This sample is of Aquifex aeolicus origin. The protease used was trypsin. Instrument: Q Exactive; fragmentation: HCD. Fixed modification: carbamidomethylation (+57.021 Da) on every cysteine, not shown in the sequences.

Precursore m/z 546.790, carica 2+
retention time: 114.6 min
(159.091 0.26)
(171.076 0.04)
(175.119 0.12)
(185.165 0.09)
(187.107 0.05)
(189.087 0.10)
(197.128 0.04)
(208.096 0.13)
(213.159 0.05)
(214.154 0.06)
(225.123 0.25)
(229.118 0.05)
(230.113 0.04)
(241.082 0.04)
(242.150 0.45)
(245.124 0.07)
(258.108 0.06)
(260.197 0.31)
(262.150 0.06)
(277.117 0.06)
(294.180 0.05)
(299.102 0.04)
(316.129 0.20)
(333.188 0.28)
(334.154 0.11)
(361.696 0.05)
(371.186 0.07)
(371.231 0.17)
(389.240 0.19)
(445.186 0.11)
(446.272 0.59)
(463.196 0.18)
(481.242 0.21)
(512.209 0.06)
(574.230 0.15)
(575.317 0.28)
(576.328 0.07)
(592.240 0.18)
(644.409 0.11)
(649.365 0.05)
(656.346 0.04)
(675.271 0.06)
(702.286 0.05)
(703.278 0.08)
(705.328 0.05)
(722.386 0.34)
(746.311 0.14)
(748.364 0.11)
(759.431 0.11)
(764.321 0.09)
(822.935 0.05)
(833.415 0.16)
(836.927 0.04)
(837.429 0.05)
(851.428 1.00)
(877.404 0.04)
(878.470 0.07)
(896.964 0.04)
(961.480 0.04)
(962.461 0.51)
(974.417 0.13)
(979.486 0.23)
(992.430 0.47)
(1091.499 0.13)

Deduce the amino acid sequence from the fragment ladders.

The precursor is at m/z 546.790, its charge is 2+, and its neutral mass is 1091.565 Da.

y fragments, read from the C-terminus, starting with one water and one proton (19.018):
y2 260.197: +241.179 = a gap consistent with K + L/I
y3 389.240: +129.043 = E
y4 575.317: +186.077 = W
y5 722.386: +147.069 = F
y6 851.428: +129.042 = E
y7 979.486: +128.058 = Q
The whole peptide (MH+) lies 113.09 above the last y ion, matching L/I

The steps fix LQEFWE{241.179}, where a mass stands for residues that they leave open. L = Leu or Ile.

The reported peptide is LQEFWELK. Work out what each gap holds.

241.179 Da is LK, whose residues add up to 241.179.
The peptide's calculated mass is 1091.565 Da.

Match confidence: 99%
Explained peaks: 159.091 (imm. W), 214.154 (a2), 225.123 (b2-NH3), 230.113 (internal-QE-CO), 242.150 (b2), 258.108 (internal-QE), 260.197 (y2), 277.117 (internal-EF), 316.129 (internal-WE), 334.154 (internal-FW), 361.696 (y5 2+), 371.231 (y3-H2O), 389.240 (y3), 445.186 (internal-EFW-H2O), 463.196 (internal-EFW), 481.242 (y7-H2O 2+), 575.317 (y4), 592.240 (internal-EFWE), 722.386 (y5), 833.415 (y6-H2O), 851.428 (y6), 961.480 (y7-H2O), 962.461 (y7-NH3), 979.486 (y7)
Further peaks fit a co-eluting peptide: EDERYALDVVLASR/3 at m/z 545.95, with 175.119 (y1), 262.150 (y2), 333.188 (y3), 446.272 (y4), 644.409 (y6), 759.431 (y7), 764.321 (b6), 877.404 (b7), 992.430 (b8), 1091.499 (b9)